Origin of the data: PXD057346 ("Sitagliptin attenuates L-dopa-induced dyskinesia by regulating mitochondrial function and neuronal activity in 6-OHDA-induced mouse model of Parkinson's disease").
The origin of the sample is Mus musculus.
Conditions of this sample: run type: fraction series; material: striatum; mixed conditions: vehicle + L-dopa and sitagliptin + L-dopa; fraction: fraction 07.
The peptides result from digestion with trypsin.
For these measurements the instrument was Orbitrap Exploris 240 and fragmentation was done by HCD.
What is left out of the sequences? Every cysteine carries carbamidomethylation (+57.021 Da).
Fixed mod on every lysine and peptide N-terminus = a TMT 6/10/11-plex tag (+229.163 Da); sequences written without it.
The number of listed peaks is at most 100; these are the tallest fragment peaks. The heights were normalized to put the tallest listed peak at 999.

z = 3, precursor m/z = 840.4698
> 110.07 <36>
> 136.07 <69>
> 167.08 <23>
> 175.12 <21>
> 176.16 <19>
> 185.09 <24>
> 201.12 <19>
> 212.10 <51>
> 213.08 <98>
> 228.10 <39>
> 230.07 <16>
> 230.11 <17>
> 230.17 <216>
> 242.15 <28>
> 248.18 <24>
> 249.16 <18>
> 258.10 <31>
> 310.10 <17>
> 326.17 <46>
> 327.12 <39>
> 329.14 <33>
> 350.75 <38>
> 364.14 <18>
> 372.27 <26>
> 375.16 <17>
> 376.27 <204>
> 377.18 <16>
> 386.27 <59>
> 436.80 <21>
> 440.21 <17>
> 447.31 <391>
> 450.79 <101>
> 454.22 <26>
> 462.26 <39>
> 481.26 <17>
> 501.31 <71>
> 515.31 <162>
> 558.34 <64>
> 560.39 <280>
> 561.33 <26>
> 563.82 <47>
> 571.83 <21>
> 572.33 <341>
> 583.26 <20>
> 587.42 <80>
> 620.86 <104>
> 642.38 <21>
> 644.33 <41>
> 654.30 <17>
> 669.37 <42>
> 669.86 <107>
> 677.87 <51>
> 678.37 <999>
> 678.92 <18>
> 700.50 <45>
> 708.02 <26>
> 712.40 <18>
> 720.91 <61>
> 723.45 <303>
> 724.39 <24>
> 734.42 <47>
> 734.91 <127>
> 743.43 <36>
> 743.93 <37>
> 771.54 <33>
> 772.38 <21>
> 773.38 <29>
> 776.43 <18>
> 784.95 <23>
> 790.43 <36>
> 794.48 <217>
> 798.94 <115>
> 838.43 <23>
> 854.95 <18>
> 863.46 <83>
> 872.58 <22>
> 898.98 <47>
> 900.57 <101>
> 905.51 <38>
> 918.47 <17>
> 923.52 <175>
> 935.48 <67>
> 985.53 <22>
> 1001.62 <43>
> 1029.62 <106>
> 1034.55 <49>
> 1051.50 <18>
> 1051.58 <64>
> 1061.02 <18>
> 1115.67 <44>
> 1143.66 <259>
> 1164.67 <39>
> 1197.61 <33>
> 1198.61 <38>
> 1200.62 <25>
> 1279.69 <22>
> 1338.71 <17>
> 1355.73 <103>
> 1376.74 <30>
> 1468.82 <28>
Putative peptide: KLAEENPDLQEAYIAK 99%
Mods: only the fixed ones
Calculated monoisotopic mass: 2518.4251 Da
Mass error: -14.9 ppm
Explained intensity: 82%
Backbone bonds with an ion: 15 of 15
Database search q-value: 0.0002
Source protein: Ganglioside-induced differentiation-associated protein 1 (Gdap1, O88741)
Position in protein: 173-188
Precursor neutral mass: 2518.388 Da
Residues whose order the peaks leave open: none
Interpreted peaks:
* 376.27 = y1
* 447.31 = y2
* 560.39 = y3
* 723.45 = y4
* 794.48 = y5
* 923.52 = y6
* 1051.58 = y7
* 1164.67 = y8
* 1279.69 = y9
* 1376.74 = y10
* 587.42 = b1
* 700.50 = b2
* 350.75 = b2^2
* 771.54 = b3
* 386.27 = b3^2
* 900.57 = b4
* 450.79 = b4^2
* 1029.62 = b5
* 515.31 = b5^2
* 1143.66 = b6
* 572.33 = b6^2
* 620.86 = b7^2
* 1355.73 = b8
* 678.37 = b8^2
* 1468.82 = b9
* 734.91 = b9^2
* 798.94 = b10^2
* 863.46 = b11^2
* 898.98 = b12^2
* 905.51 = y6-H2O
* 1034.55 = y7-NH3
* 563.82 = b6-NH3^2
* 1338.71 = b8-NH3
* 669.37 = b8-H2O^2
* 669.86 = b8-NH3^2
* 790.43 = b10-NH3^2
* 854.95 = b11-NH3^2
* 872.58 = a4
* 1001.62 = a5
* 1115.67 = a6
* 185.09 = int(PD-CO)
* 212.10 = int(NP)
* 213.08 = int(PD)
* 230.11 = int(QE-CO)
* 242.15 = int(LQ)
* 258.10 = int(QE)
* 326.17 = int(PDL)
* 327.12 = int(NPD)
* 329.14 = int(QEA)
* 364.14 = int(EAY)
* 440.21 = int(NPDL)
* 454.22 = int(PDLQ)
* 583.26 = int(PDLQE)
* 654.30 = int(PDLQEA)
* 136.07 = imm. Y
* 230.17 = whole tag